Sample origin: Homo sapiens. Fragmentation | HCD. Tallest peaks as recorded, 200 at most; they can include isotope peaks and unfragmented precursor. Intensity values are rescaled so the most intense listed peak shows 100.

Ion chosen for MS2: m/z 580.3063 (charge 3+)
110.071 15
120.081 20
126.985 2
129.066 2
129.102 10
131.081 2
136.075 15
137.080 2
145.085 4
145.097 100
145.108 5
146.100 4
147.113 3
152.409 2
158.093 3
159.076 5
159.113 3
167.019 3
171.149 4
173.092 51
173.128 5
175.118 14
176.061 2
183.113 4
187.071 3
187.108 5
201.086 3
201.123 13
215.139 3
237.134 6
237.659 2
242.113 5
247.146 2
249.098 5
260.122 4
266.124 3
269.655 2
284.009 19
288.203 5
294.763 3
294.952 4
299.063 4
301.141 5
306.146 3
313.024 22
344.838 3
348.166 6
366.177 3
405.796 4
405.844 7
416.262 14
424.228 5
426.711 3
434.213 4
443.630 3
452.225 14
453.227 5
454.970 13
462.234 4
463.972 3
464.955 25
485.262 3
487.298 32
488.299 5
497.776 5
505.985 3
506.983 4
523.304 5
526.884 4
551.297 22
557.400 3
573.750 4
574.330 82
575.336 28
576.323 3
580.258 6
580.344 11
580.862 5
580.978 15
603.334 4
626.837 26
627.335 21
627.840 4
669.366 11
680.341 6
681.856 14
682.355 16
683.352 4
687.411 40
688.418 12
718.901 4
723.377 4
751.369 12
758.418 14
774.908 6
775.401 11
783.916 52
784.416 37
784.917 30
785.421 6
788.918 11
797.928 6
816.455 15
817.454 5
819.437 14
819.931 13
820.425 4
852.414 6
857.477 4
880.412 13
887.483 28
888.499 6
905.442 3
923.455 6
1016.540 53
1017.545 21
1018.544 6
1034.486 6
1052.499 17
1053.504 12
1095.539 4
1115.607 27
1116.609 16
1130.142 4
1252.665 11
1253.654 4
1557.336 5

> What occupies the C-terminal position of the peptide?
Arginine [R].

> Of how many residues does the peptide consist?
The peptide has 16 residues.

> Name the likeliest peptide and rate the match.
1. TASVQHVEAELSAQIR [confident]

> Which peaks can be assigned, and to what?
* 175.118 = y1
* 288.203 = y2
* 416.262 = y3
* 487.298 = y4
* 574.330 = y5
* 687.411 = y6
* 816.455 = y7
* 887.483 = y8
* 1016.540 = y9
* 1115.607 = y10
* 1252.665 = y11
* 626.837 = y11 2+
* 783.916 = y14 2+
* 819.437 = y15 2+
* 173.092 = b2
* 260.122 = b3
* 723.377 = b7
* 852.414 = b8
* 426.711 = b8 2+
* 923.455 = b9
* 462.234 = b9 2+
* 1052.499 = b10
* 158.093 = y1-NH3
* 681.856 = y12-H2O 2+
* 682.355 = y12-NH3 2+
* 774.908 = y14-H2O 2+
* 775.401 = y14-NH3 2+
* 242.113 = b3-H2O
* 905.442 = b9-H2O
* 1034.486 = b10-H2O
* 145.097 = a2
* 131.081 = internal AS-CO
* 159.076 = internal AS
* 159.113 = internal SV-CO
* 173.128 = internal LS-CO
* 183.113 = internal LS-H2O
* 187.108 = internal SV
* 201.086 = internal EA
* 201.123 = internal LS
* 237.134 = internal HV
* 266.124 = internal QH
* 348.166 = internal HVE-H2O
* 366.177 = internal HVE
* 452.225 = internal SVQH
* 110.071 = imm. H
* 146.100 = a2 13C
* 453.227 = internal SVQH 13C
* 488.299 = y4 13C
* 575.336 = y5 13C
* 627.335 = y11 2+ 13C
* 627.840 = y11 2+ 13C2
* 688.418 = y6 13C
* 784.416 = y14 2+ 13C
* 784.917 = y14 2+ 13C2
* 785.421 = y14 2+ 13C3
* 817.454 = y7 13C
* 1017.545 = y9 13C
* 1018.544 = y9 13C2
* 1053.504 = b10 13C
* 1116.609 = y10 13C

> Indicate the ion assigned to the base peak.
m/z 145.097 is a2: the first 2 residues (TA), charge 1+, minus CO.

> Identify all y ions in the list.
y1, y2, y3, y4, y5, y6, y7, y8, y9, y10, y11, y14 and y15.